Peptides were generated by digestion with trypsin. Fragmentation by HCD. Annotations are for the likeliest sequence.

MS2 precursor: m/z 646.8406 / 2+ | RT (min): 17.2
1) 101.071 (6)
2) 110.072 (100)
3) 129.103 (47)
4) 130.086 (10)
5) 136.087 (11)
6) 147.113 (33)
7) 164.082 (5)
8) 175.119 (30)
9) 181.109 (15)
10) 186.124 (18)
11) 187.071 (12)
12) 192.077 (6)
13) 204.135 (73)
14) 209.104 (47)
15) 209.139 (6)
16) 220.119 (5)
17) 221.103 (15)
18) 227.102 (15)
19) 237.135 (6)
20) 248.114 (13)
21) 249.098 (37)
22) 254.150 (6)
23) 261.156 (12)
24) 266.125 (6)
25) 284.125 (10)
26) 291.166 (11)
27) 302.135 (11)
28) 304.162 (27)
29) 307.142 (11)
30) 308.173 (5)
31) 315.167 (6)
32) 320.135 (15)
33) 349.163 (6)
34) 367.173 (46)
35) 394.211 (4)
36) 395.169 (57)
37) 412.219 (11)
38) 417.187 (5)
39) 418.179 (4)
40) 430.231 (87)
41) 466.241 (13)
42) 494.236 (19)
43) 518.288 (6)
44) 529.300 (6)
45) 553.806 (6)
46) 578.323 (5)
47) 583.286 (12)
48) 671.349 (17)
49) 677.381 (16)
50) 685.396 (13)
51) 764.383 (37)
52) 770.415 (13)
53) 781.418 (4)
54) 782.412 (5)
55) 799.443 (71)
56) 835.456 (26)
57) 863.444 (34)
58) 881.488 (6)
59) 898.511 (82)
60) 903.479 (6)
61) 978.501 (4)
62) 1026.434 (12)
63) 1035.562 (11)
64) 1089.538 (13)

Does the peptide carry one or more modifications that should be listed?
No reportable modification.

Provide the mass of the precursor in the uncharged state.
1291.667 Da, the result of (m/z minus 1.00728) times 2.

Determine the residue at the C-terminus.
Residue: lysine (K).

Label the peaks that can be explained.
147.113 (y1); 204.135 (y2); 430.231 (y4); 529.300 (y5); 685.396 (y6); 799.443 (y7); 898.511 (y8); 1035.562 (y9); 518.288 (y9^2+); 553.806 (y10^2+); 187.071 (b2); 395.169 (b4); 494.236 (b5); 764.383 (b7); 863.444 (b8); 1089.538 (b10); 129.103 (y1-18); 130.086 (y1-17); 186.124 (y2-18); 315.167 (y3-18); 412.219 (y4-18); 782.412 (y7-17); 881.488 (y8-17); 367.173 (a4); 466.241 (a5); 835.456 (a8); 181.109 (int AH-28); 209.104 (int AH); 209.139 (int HV-28); 227.102 (int PE); 237.135 (int HV); 284.125 (int PEG); 308.173 (int AHV); 110.072 (H immonium)

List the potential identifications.
ADAHVNRVPEGK (high, 99%)

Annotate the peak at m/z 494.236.
The m/z 494.236 peak is b5, meaning the first 5 residues (ADAHV), charge 1+.

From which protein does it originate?
GRAM domain-containing protein 2B (GRAMD2B, Q96HH9), residues 305 to 316.

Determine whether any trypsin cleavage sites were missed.
Missed sites: 1, after R7.

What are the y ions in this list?
y1, y2, y4, y5, y6, y7, y8, y9 and y10.